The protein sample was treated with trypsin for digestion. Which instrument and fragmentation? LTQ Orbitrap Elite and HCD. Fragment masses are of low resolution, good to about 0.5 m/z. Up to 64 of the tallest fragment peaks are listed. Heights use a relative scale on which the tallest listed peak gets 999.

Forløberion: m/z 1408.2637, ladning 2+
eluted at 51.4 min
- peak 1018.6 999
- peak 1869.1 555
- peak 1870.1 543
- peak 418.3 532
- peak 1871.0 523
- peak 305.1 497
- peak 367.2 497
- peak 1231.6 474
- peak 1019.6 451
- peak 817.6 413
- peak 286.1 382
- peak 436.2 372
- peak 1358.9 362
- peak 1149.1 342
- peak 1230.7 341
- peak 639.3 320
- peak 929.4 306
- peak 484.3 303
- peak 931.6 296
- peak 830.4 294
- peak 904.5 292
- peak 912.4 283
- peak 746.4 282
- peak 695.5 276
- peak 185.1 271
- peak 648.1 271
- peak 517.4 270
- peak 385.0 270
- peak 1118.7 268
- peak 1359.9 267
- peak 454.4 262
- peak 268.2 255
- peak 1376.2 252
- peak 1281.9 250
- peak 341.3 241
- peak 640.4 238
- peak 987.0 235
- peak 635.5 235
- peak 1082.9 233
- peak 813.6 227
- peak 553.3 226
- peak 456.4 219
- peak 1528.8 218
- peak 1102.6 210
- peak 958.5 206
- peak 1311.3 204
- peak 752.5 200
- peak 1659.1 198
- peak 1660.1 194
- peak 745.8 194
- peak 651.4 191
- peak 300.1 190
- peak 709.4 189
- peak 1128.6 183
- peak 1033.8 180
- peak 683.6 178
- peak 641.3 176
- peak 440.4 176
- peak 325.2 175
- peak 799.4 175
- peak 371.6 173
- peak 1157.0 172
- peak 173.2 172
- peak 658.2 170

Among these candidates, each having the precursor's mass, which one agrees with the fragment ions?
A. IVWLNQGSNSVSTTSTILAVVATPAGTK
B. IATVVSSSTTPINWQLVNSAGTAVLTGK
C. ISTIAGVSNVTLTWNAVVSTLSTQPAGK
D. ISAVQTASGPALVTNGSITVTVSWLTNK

Candidate B: IATVVSSSTTPINWQLVNSAGTAVLTGK.

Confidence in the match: almost certain, 99%
Fragment ions:
b(2)	185.1
b(3)-18	268.2
b(3)	286.1
y(3)	305.1
b(4)-18	367.2
b(4)	385.0
y(4)	418.3
a(5)	456.4
b(5)	484.3
y(5)	517.4
b(6)-18	553.3
b(7)	658.2
y(8)	746.4
y(9)-18	799.4
y(9)	817.6
y(16)^2	830.4
y(10)	904.5
b(10)-18	929.4
y(11)	1018.6
y(11) iso1	1019.6
y(13)	1230.7
y(14)	1358.9
y(14) iso1	1359.9
y(16)	1659.1
y(16) iso1	1660.1
y(18)	1869.1
y(18) iso1	1870.1